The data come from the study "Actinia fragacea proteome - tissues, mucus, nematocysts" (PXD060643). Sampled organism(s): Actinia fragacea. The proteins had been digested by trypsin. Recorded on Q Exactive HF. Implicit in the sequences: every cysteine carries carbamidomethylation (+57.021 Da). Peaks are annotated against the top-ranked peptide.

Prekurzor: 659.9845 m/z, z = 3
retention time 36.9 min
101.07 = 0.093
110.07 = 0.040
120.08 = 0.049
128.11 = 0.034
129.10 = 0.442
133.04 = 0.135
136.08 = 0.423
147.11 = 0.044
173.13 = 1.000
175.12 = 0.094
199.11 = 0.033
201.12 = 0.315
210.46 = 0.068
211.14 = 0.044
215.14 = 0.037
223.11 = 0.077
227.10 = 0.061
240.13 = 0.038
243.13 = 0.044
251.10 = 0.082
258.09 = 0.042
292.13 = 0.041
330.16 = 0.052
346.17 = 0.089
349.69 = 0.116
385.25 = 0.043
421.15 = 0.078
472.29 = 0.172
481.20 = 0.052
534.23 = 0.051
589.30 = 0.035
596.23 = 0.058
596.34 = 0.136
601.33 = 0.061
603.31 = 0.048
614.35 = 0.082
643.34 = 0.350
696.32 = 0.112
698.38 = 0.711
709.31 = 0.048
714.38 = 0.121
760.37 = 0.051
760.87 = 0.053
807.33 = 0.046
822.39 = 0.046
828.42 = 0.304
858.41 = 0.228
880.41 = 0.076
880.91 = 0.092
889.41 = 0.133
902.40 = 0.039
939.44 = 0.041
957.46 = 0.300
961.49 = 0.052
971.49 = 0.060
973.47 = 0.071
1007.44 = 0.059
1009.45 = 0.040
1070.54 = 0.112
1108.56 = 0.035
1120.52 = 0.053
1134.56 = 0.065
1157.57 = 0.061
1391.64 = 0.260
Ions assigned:
  175.12 y1
  385.25 y3
  472.29 y4
  601.33 y5
  698.38 y6
  349.69 y6++
  858.41 y7
  971.49 y8
  1134.56 y9
  1391.64 y11
  696.32 y11++
  760.37 y12++
  889.41 y14++
  201.12 b2
  330.16 b3
  1007.44 b8
  1120.52 b9
  880.41 y14-H2O++
  880.91 y14-NH3++
  173.13 a2
  199.11 internal PE-CO
  211.14 internal PI
  227.10 internal PE
  258.09 internal PC
  421.15 internal PCY
  534.23 internal PCYL
  133.04 C(cam) immonium
  136.08 Y immonium
  760.87 y12++ iso1
Ranking:
#1 TVEEKPCYLCPESPIR 75%
Precursor neutral mass: 1976.932 Da